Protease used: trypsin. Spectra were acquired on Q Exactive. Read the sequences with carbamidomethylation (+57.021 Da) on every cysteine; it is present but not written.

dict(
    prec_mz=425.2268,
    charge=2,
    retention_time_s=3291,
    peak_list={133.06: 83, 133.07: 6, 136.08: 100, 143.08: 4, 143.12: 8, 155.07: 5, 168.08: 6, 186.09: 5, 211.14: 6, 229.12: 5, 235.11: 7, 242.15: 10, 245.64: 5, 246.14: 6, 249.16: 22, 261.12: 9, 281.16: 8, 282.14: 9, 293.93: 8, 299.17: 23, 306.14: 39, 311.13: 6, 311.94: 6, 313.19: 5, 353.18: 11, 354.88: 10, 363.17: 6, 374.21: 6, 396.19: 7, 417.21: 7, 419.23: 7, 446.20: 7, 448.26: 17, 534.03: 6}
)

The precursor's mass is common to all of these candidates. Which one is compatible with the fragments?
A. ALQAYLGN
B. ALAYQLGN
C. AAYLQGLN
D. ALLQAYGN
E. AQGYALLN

C
In terms of matched b and y ions, the counts are 2 for A, 2 for B, 5 for C, 1 for D and 2 for E.

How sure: 95%
Fragment annotation:
| m/z | ion |
|---|---|
| 133.06 | y1 |
| 136.08 | immonium Y |
| 143.08 | b2 |
| 186.09 | QG internal |
| 229.12 | y2-17 |
| 235.11 | AY internal |
| 242.15 | LQ internal |
| 246.14 | y2 |
| 299.17 | LQG internal |
| 306.14 | b3 |
| 419.23 | b4 |